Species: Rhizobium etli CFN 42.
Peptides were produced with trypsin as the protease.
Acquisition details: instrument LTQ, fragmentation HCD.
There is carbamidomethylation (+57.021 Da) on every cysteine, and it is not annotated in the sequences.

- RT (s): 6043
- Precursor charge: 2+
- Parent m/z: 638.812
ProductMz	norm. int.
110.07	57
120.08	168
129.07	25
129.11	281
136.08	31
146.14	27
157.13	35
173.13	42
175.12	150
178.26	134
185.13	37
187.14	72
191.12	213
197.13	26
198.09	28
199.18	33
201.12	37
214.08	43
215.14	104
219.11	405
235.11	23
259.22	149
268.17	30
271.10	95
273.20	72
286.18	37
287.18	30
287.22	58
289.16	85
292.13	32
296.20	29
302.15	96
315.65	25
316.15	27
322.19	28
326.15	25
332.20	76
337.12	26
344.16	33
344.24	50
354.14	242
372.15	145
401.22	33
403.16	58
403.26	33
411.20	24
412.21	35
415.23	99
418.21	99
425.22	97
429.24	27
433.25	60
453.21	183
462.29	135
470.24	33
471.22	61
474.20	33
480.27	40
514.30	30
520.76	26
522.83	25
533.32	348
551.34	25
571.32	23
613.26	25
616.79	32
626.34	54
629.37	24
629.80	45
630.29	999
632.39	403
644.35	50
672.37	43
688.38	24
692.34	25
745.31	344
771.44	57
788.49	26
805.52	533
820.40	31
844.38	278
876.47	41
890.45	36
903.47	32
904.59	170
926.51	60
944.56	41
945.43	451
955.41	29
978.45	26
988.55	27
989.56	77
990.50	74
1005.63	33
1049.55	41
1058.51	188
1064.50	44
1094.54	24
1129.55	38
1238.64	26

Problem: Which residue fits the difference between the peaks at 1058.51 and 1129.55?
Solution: Gap: 71.04 | Match: alanine (A) | Residue mass: 71.04

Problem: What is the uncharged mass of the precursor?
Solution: 1275.609 Da, from (m/z − 1.00728) × 2.

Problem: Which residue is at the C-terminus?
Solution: That is arginine (R).

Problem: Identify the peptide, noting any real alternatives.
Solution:
* FALTVDPDNER | very high

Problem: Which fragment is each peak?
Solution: 175.12 y1, 418.21 y3, 630.29 y5, 315.65 y5 2+, 745.31 y6, 844.38 y7, 945.43 y8, 1058.51 y9, 1129.55 y10, 219.11 b2, 332.20 b3, 433.25 b4, 613.26 y5-NH3, 520.76 y9-H2O 2+, 415.23 b4-H2O, 514.30 b5-H2O, 191.12 a2, 268.17 int(ALT-H2O), 286.18 int(ALT), 316.15 int(TVD), 429.24 int(LTVD), 120.08 imm F

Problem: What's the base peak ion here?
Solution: The m/z 630.29 peak is y5, meaning the last 5 residues (PDNER), charge 1+.

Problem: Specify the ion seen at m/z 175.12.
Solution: Peak at m/z 175.12, assigned y1: the last residue (R), charge 1+.

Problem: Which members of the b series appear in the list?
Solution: b2, b3 and b4.